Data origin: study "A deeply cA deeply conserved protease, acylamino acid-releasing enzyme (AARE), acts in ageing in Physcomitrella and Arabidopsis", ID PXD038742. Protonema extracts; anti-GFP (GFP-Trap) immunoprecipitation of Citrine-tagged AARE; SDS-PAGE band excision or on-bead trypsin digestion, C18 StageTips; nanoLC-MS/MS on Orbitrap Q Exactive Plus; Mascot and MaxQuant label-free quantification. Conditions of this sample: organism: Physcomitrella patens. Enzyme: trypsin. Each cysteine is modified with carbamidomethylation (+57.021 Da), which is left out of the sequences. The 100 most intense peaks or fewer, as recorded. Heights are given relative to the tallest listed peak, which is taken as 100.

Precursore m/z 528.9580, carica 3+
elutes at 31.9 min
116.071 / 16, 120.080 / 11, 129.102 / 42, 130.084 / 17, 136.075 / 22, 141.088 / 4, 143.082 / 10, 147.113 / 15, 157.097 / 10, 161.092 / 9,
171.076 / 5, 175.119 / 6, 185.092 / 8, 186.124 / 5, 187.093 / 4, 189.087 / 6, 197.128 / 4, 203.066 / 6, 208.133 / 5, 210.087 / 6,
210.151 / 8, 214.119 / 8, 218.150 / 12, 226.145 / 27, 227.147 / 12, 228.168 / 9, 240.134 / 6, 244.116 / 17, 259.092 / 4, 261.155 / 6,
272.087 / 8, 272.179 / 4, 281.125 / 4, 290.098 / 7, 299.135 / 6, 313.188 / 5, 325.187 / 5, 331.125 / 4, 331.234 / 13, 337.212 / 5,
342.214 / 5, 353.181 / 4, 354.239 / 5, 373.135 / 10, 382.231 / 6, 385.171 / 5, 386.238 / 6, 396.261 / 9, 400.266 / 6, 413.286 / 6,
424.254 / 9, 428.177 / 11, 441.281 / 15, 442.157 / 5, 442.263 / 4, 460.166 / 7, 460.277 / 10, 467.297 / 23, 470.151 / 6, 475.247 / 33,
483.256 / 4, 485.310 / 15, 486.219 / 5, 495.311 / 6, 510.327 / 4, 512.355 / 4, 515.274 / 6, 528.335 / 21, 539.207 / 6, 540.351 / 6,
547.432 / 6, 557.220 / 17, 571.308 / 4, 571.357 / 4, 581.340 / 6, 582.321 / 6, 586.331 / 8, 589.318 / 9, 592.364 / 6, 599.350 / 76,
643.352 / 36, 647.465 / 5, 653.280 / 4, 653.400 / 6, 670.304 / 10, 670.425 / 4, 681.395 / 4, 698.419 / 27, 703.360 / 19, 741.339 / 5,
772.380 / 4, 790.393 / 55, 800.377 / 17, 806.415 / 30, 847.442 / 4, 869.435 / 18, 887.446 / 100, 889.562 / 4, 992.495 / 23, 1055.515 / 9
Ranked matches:
- ASVKVNVPSNEELAK 99%
Formula: C68H117N19O24 | Calculated mass: 1583.8519 Da | Precursor mass error: +0.2 ppm | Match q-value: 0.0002 | From protein: Chlorophyll a-b binding protein, chloroplastic (LOC112278009, A0A2K1ICT3) | Protein positions: 61-75 | Precursor neutral mass: 1583.852 Da | Order not fixed by the main ion series: A1-K4
Annotated peaks: 129.102 y1-H2O, 130.084 y1-NH3, 147.113 y1, 218.150 y2, 240.134 b3-H2O, 281.125 PSN-H2O internal, 299.135 PSN internal, 313.188 VNV internal, 331.125 SNE internal, 331.234 y3, 342.214 KVN internal, 373.135 NEE internal, 386.238 b4, 428.177 PSNE internal, 441.281 VKVN internal, 442.263 y4-H2O, 460.166 SNEE internal, 460.277 y4, 467.297 b5-H2O, 485.310 b5, 486.219 NEEL internal, 557.220 PSNEE internal, 571.308 y5-H2O, 571.357 a6, 581.340 b6-H2O, 582.321 b6-NH3, 589.318 y5, 599.350 b6, 670.304 PSNEEL internal, 670.425 a7, 681.395 b7-NH3, 698.419 b7, 703.360 y6, 772.380 y7-H2O, 790.393 y7, 869.435 y8-H2O, 887.446 y8
Probably mixed in: STSDSIWYGADRPK (3+, m/z 528.25): 189.087 b2, 400.266 y3, 586.331 y5, 643.352 y6, 806.415 y7, 992.495 y8